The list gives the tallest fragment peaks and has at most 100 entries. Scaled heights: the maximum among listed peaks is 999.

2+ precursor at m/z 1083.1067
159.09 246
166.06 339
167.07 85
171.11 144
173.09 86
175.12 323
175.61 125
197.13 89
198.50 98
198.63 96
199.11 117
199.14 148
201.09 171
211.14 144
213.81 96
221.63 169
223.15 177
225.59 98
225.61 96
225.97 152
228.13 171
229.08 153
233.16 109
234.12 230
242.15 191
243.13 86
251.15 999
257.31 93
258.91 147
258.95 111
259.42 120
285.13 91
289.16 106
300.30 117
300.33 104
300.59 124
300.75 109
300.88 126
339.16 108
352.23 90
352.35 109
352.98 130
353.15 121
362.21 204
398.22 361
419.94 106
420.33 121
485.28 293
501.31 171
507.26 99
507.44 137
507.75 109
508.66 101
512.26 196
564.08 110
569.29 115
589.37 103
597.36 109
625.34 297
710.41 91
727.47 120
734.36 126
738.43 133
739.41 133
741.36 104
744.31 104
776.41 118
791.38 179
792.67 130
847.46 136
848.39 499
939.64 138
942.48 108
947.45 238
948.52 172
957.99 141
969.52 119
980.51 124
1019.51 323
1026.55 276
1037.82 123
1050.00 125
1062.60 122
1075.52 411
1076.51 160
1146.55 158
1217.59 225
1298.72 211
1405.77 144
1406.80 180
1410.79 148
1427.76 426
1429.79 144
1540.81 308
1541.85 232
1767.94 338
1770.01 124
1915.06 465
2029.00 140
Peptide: IHFGGLIEEDDVILLAAALR [0.99]
Modified residues: none; Formula: C99H161N25O29; Monoisotopic mass: 2164.1892 Da; Precursor error: +4.5 ppm; Bond coverage: 12 of 19; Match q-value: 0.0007; Taxon: Homo sapiens; Measured neutral mass: 2164.199 Da
Fragment matches: y1 (175.12), y5 (501.31), y7 (727.47), y9 (939.64), y12 (1298.72), y13 (1427.76), y18 (1915.06), y19^2+ (1026.55), b2 (251.15), b3 (398.22), b5 (512.26), b6 (625.34), b7 (738.43), b14^2+ (776.41), y16-17^2+ (847.46), a2 (223.15), GGL internal (228.13)

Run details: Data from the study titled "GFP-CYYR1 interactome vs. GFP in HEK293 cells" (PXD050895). The material is from Homo sapiens. The protein sample was treated with trypsin for digestion. Instrument: Q Exactive HF-X, HCD.